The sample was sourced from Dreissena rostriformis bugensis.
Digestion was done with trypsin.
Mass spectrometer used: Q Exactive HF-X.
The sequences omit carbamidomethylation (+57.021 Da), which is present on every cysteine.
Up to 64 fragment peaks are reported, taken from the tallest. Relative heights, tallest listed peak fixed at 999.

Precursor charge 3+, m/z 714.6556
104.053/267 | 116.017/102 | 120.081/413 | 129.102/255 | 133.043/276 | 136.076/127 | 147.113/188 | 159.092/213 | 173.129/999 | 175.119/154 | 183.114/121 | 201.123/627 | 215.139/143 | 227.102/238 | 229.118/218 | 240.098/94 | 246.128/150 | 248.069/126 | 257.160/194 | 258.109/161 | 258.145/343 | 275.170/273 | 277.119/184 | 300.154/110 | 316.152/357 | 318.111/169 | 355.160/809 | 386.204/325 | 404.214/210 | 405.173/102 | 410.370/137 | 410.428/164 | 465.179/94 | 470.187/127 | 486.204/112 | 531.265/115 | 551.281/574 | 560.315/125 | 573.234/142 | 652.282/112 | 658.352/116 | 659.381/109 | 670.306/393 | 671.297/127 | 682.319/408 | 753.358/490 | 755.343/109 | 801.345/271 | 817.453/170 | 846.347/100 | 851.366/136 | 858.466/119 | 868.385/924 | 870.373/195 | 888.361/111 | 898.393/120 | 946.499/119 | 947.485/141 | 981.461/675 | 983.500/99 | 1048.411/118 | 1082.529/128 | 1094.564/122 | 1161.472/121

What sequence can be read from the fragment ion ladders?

The precursor sits at m/z 714.6556 with charge 3+, so the neutral mass is 2140.945 Da.

y ladder as read from the C-terminus, with water plus a proton (19.018) as the base:
y1 147.113: +128.095 = K
y2 275.170: +128.057 = Q
y3 404.214: +129.044 = E
y4 551.281: +147.067 = F
y5 682.319: +131.038 = M
y6 753.358: +71.039 = A
y7 868.385: +115.027 = D
y8 981.461: +113.076 = L/I
y9 1094.564: +113.103 = L/I
Step from the final y ion to the whole peptide (MH+): 1047.39 = unidentified residues

With a proton (1.007) as the starting point, the b ladder from the N-terminus reads:
b2 201.123: +200.116 = a gap that fits L/I + S, or T + V (order open)
b3 316.152: +115.029 = D
b(n) 670.306: +354.154 = unidentified residues
b(n) 801.345: +131.039 = M
b(n) 888.361: +87.016 = S
b(n) 1048.411: +160.050 = C(+57.02)

Together the steps give <gap 200.116>D<gap 354.154>MSCLLDAMFEQK, with each open stretch written as its mass. L stands for leucine or isoleucine, which have the same mass.

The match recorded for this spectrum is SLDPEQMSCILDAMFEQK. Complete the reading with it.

200.116 Da is SL, whose residues add up to 200.116.
354.154 Da is PEQ, whose residues add up to 354.154.
Its calculated mass is 2140.948 Da, and the precursor gives 2140.945.

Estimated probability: 99%
Fragment assignments:
imm M	104.053
imm F	120.081
y1-H2O	129.102
imm C(cam)	133.043
y1	147.113
a2	173.129
b2-H2O	183.114
b2	201.123
internal PE	227.102
internal LD	229.118
internal EQ-H2O	240.098
internal SC	248.069
y2-H2O	257.160
internal EQ	258.109
y2-NH3	258.145
y2	275.170
internal FE	277.119
internal LDA	300.154
b3	316.152
internal DAM	318.111
internal PEQ	355.160
y3-H2O	386.204
y3	404.214
internal FEQ	405.173
internal DAMF	465.179
internal DPEQ	470.187
internal PEQM	486.204
y4	551.281
internal PEQMS	573.234
b6-H2O	652.282
b6	670.306
y5	682.319
y6	753.358
b7	801.345
y7-NH3	851.366
y7	868.385
b8-H2O	870.373
b8	888.361
y8	981.461
b9	1048.411
y9	1094.564
b10	1161.472